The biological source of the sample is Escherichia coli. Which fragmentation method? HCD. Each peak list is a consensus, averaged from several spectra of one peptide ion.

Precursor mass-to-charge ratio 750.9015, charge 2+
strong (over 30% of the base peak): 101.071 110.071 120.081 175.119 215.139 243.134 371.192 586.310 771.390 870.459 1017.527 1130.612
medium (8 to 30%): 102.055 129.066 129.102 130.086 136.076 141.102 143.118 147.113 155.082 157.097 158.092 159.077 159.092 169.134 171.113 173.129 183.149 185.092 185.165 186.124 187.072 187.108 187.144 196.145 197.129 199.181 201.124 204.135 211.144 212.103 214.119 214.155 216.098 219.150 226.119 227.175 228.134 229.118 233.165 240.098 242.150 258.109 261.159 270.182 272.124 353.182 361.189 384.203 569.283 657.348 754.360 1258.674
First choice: IEQIFVNAPAGWR
Estimated probability: 99%
Close rivals: n/a
PTMs: none | Chemical formula: C70H105N19O18 | Calculated mass: 1499.7885 Da | From protein: Glutamate synthase [NADPH] large chain (gltB, P09831) | Location: 137-149 | Organism: Escherichia coli
Peak annotations: y9 = 1017.527, b3 = 371.192, y7 = 771.390, Imm-Q = 101.071, y8 = 870.459, y1 = 175.119, Imm-F = 120.081, b2 = 243.134, y5 = 586.310, a2 = 215.139, y10 = 1130.612, internal EQ = 258.109, y5-NH3 = 569.283, internal QI-CO = 214.155, y6 = 657.348, internal QI = 242.150, internal EQ-H2O = 240.098, Imm-E = 102.055, internal VN-CO = 186.124, y11 = 1258.674, internal VN = 214.119, y1-NH3 = 158.092, internal IF = 261.159, internal AG = 129.066, y7-NH3 = 754.360, b3-H2O = 353.182, internal PAG = 226.119, internal FVN = 361.189, internal IF-CO = 233.165, Imm-W = 159.092